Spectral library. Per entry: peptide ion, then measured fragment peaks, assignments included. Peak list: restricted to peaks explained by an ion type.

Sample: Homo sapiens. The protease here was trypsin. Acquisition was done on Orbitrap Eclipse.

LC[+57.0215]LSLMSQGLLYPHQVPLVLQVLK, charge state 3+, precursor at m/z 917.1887
246.127; 21 a2
260.197; 7 y2
274.122; 100 b2
343.143; 7 int(C[+57.0215]LS-H2O)
359.265; 5 y3
361.154; 8 int(C[+57.0215]LS)
387.206; 29 b3
456.228; 27 b4-H2O
462.246; 5 int(PHQV)
474.238; 21 b4
487.324; 5 y4
559.327; 8 a5
569.312; 10 b5-H2O
587.322; 13 b5
600.408; 8 y5
637.403; 21 y11 2+
685.930; 41 y12 2+
700.352; 6 b6-H2O
718.363; 12 b6
767.461; 68 y13 2+
767.963; 71 y13 2+ isotope
824.003; 17 y14 2+
879.493; 5 y23 3+
879.828; 10 y23 3+ isotope
880.545; 9 y15 2+
909.056; 36 y16 2+
909.613; 41 y8
911.184; 8 precursor-H2O 3+
933.453; 6 b8
964.573; 9 y17-NH3 2+
973.085; 17 y17 2+
1008.681; 14 y9
1016.601; 76 y18 2+
1073.614; 5 y19-NH3 2+
1082.121; 80 y19 2+
1103.558; 9 b10
1136.740; 11 y10
1138.663; 31 y20 2+
1139.165; 48 y20 2+ isotope
1173.673; 6 y21-NH3 2+
1182.179; 79 y21 2+
1198.632; 5 b11-H2O
1216.642; 24 b11
1230.216; 7 y22-NH3 2+
1238.721; 69 y22 2+
1273.798; 7 y11
1370.851; 61 y12
1379.705; 7 b12
1533.915; 16 y13
1646.998; 6 y14
Probability correct: 99%

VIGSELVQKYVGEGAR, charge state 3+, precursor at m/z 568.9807
175.119; 1 y1
185.165; 25 a2
213.160; 10 b2
256.093; 1 int(GSE-H2O)
274.103; 2 int(GSE)
303.177; 2 y3
387.187; 3 int(IGSE)
486.256; 2 b5
489.241; 9 y5
535.958; 1 y15 3+
553.801; 2 y10 2+
588.310; 5 y6
610.343; 4 y11 2+
674.864; 2 y12 2+
718.380; 4 y13 2+
737.886; 3 y14-H2O 2+
746.891; 100 y14 2+
751.373; 7 y7
803.433; 14 y15 2+
879.468; 5 y8
1007.526; 8 y9
1106.594; 3 y10
Probability correct: 99%

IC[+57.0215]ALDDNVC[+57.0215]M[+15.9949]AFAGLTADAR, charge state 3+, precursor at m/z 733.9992
175.119; 3 y1
191.085; 2 int(M[+15.9949]A-CO)
191.118; 3 int(AF-CO)
219.080; 4 int(M[+15.9949]A)
219.113; 3 int(AF)
246.128; 2 a2
246.157; 24 y2
274.122; 12 b2
308.074; 6 int(C[+57.0215]M[+15.9949])
345.160; 13 b3
361.184; 7 y3
379.111; 8 int(C[+57.0215]M[+15.9949]A)
432.221; 14 y4
458.244; 7 b4
460.187; 2 int(C[+57.0215]ALD)
461.244; 3 y9 2+
526.180; 2 int(C[+57.0215]M[+15.9949]AF)
533.269; 37 y5
570.281; 3 y11 2+
573.272; 5 b5
646.354; 15 y6
650.296; 11 y12 2+
685.365; 2 y7-H2O
688.299; 5 b6
703.375; 100 y7
728.332; 3 precursor-NH3 3+
774.413; 89 y8
785.316; 3 b7-NH3
802.342; 15 b7
873.416; 2 a8
883.400; 4 b8-H2O
884.388; 6 b8-NH3
901.411; 28 b8
921.482; 44 y9
992.519; 25 y10
1061.443; 7 b9
1075.557; 4 y11-CH4SO
1139.555; 10 y11
1208.478; 4 b10
1235.588; 3 y12-CH4SO
1262.495; 3 b11-NH3
1279.515; 18 b11
1299.586; 6 y12
Probability correct: 99%

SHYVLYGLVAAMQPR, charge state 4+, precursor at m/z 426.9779
158.092; 3 y1-NH3
171.113; 17 int(GL)
175.119; 27 y1
185.165; 5 int(VL-CO)
213.160; 3 int(VL)
221.092; 8 int(YG)
225.098; 31 b2
242.150; 5 int(VAA)
255.145; 14 y2-NH3
260.106; 5 int(MQ)
266.139; 6 y4 2+
270.181; 12 int(GLV)
272.172; 100 y2
334.176; 14 int(LYG)
341.218; 6 int(GLVA)
370.151; 3 b3-H2O
382.220; 8 y3-H2O
383.204; 18 y3-NH3
386.710; 4 y7 2+
388.162; 63 b3
400.230; 59 y3
410.703; 4 b7 2+
433.244; 3 int(VLYG)
459.235; 7 a4
467.245; 15 b8 2+
487.230; 74 b4
514.244; 6 y4-NH3
516.779; 20 b9 2+
531.271; 50 y4
552.298; 11 b10 2+
572.319; 7 a5
582.303; 3 b5-H2O
585.281; 5 y5-NH3
600.314; 48 b5
602.308; 53 y5
656.318; 6 y6-NH3
673.345; 82 y6
763.377; 7 b6
772.413; 27 y7
820.398; 47 b7
905.487; 7 a8
933.482; 58 b8
942.519; 5 y9
1032.550; 10 b9
1103.587; 5 b10
1174.624; 4 b11
Probability correct: 99%

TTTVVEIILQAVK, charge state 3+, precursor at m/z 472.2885
173.128; 7 int(TV-CO)
175.107; 13 a2
199.180; 8 int(II-CO)
201.123; 30 int(TV)
227.175; 7 int(II)
229.118; 50 int(VE)
242.149; 8 int(LQ)
243.133; 21 int(EI)
246.181; 9 y2
279.684; 7 y5 2+
286.139; 13 b3-H2O
304.150; 6 b3
313.187; 14 int(LQA)
317.218; 18 y3
336.226; 17 y6 2+
342.202; 14 int(VEI)
356.218; 8 int(EII)
385.208; 16 b4-H2O
392.768; 11 y7 2+
403.218; 10 b4
428.250; 14 y4-NH3
445.276; 30 y4
484.276; 12 b5-H2O
502.287; 15 b5
558.360; 100 y5
613.318; 23 b6-H2O
631.329; 29 b6
671.444; 76 y6
726.403; 12 b7-H2O
744.413; 15 b7
784.528; 23 y7
857.496; 9 b8
913.569; 11 y8
1012.640; 8 y9
Probability correct: 99%

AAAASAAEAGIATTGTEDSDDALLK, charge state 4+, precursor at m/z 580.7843
203.103; 7 int(TT)
212.103; 9 int(AAS-H2O)
214.119; 27 b3
230.114; 7 int(AAS)
242.150; 9 int(AGI)
260.197; 19 y2
285.156; 16 b4
301.151; 9 int(AAAS)
354.178; 23 b5-H2O
372.188; 18 b5
373.281; 10 y3
381.206; 7 y7 2+
425.215; 25 b6-H2O
438.720; 7 y8 2+
443.226; 32 b6
444.319; 15 y4
496.252; 10 b7-H2O
514.263; 23 b7
559.346; 23 y5
623.795; 19 y12-H2O 2+
625.295; 14 b8-H2O
632.800; 13 y12 2+
643.306; 47 b8
674.319; 15 y13-H2O 2+
674.373; 40 y6
683.324; 17 y13 2+
709.837; 29 y14-H2O 2+
714.344; 11 b9
718.843; 19 y14 2+
753.354; 13 b10-H2O
761.405; 55 y7
771.364; 49 b10
794.890; 18 y16-H2O 2+
803.895; 8 y16 2+
830.409; 9 y17-H2O 2+
876.433; 100 y8
884.449; 12 b11
987.465; 10 y9-H2O
1005.475; 38 y9
1106.523; 13 y10
1145.534; 15 y11-H2O
1163.545; 31 y11
1246.582; 10 y12-H2O
1264.593; 14 y12
Probability correct: 99%